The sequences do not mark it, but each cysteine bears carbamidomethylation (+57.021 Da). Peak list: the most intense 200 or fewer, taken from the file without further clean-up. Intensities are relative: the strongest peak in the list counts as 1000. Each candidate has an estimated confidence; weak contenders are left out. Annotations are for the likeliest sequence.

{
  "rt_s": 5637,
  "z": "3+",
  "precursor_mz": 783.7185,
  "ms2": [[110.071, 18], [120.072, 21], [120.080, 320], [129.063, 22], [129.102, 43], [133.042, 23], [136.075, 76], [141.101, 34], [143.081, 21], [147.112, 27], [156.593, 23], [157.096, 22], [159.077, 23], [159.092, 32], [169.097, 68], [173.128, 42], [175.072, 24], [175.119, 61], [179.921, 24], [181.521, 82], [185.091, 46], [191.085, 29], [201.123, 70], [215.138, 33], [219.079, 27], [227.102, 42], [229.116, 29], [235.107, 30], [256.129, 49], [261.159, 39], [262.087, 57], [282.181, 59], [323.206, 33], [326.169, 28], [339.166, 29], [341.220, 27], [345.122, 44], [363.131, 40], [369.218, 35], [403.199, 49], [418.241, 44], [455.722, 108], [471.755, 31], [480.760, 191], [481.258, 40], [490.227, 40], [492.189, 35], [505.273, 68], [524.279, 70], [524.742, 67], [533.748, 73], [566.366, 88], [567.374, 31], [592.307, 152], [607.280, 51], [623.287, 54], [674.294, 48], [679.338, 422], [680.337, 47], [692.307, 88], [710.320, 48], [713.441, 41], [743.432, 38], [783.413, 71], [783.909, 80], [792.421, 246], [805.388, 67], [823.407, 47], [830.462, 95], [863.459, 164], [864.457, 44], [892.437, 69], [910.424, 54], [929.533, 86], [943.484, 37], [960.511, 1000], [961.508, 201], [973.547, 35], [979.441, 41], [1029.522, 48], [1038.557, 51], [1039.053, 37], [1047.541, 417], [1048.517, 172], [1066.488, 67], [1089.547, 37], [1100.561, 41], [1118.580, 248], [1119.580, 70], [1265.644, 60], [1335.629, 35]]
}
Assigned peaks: 120.08 (Imm-F), 133.04 (a1), 141.10 (internal PA-28), 157.10 (internal SP-28), 159.08 (internal AS), 169.10 (internal PA), 173.13 (internal LS-28), 175.07 (internal SS), 175.12 (y1), 185.09 (internal SP), 201.12 (internal LS), 235.11 (internal SF), 256.13 (internal ASP), 261.16 (internal FL), 262.09 (b2), 282.18 (internal PAL), 345.12 (b3-18), 363.13 (b3), 403.20 (internal FASP), 418.24 (y4), 471.76 (y10-18^2), 480.76 (y10^2), 481.26 (y10^2 isotope), 492.19 (b4-18), 505.27 (y5), 524.28 (y11^2), 592.31 (y6), 623.29 (b5), 679.34 (y7), 680.34 (y7 isotope), 692.31 (b6-18), 710.32 (b6), 792.42 (y8), 805.39 (b7-18), 823.41 (b7), 863.46 (y9), 864.46 (y9 isotope), 910.42 (b8), 943.48 (y10-17), 960.51 (y10), 961.51 (y10 isotope), 1029.52 (y11-18), 1047.54 (y11), 1066.49 (b10-18), 1100.56 (y12-18), 1118.58 (y12), 1119.58 (y12 isotope), 1265.64 (y13)
Leading candidate: CTTFLSLSSSFASPALSSSATAR
Reliability: near certain
Monoisotopic mass: 2348.1318 Da | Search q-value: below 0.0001 | Source protein: Regulator of chromosome condensation RCC1 (TGME49_213900, A0A125YSM6) | Location: 598-620 | Precursor neutral mass: 2348.134 Da

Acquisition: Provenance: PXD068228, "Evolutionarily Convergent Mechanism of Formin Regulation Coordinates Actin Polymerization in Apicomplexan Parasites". Material from Toxoplasma gondii ME49 was analysed. Conditions of this sample: strain: ME49; extract: in-gel tryptic digest. Proteolysis was carried out with trypsin. MS instrument: Orbitrap Eclipse.